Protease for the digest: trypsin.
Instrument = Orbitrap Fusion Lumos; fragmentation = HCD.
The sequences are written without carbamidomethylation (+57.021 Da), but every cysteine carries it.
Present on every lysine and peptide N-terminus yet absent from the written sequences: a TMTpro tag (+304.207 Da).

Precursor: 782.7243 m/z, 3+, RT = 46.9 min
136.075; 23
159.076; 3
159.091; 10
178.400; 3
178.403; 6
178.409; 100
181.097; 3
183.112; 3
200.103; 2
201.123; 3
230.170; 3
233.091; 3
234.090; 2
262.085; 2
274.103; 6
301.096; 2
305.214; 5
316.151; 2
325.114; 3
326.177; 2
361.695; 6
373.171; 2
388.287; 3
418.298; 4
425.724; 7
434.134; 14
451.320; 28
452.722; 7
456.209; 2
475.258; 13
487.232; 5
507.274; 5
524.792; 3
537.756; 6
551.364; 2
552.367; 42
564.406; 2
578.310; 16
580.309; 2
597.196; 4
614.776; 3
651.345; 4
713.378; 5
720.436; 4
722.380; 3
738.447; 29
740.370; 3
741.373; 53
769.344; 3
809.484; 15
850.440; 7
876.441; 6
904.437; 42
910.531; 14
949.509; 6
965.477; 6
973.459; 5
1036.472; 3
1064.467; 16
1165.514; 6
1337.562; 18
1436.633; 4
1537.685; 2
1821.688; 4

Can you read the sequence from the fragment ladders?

Precursor: m/z 782.7243; charge: 3+; neutral mass: 2345.151 Da.

y series, read from the C-terminus, starting from water plus a proton (19.018):
y1 451.320: +432.302 = K(+304.21)
y2 552.367: +101.047 = T
y3 738.447: +186.080 = W
y4 809.484: +71.037 = A
y5 910.531: +101.047 = T
Last y -> MH+ (whole peptide): 1435.63 = a gap that this step does not resolve

From a start of one proton (1.007), the b ions read from the N-terminal end:
b2 507.274: +506.267 = possibly A + M, or D + S, after taking off the terminal +304.21 (order not shown)
b3 578.310: +71.036 = A
b4 741.373: +163.063 = Y
b5 904.437: +163.064 = Y
b6 1064.467: +160.030 = C(+57.02)
b7 1165.514: +101.047 = T
b9 1337.562: +172.048 = possibly D + G (order not shown)
b10 1436.633: +99.071 = V
b11 1537.685: +101.052 = T

Combined: (506.267 Da)AYYCT(172.048 Da)VTAWTK. These steps give only the mass of each gap.

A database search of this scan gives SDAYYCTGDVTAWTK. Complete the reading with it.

(+304.21)-SD accounts for the 506.267 gap (calc. 506.266).
GD accounts for the 172.048 gap (calc. 172.048).
Whole peptide: calculated 2345.149 Da, measured 2345.151.

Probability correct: 0.99
Marked peaks: 136.075 (immonium Y), 159.076 (int(TG)), 159.091 (immonium W), 183.112 (int(VT-H2O)), 201.123 (int(VT)), 234.090 (int(CT-CO)), 262.085 (int(CT)), 274.103 (int(TGD)), 305.214 (tag ion), 316.151 (int(DVT)), 373.171 (int(TGDV)), 434.134 (int(CTGD)), 451.320 (y1), 507.274 (b2), 552.367 (y2), 578.310 (b3), 713.378 (a4), 720.436 (y3-H2O), 738.447 (y3), 741.373 (b4), 809.484 (y4), 876.441 (a5), 904.437 (b5), 910.531 (y5), 1036.472 (a6), 1064.467 (b6), 1165.514 (b7), 1337.562 (b9), 1436.633 (b10), 1537.685 (b11)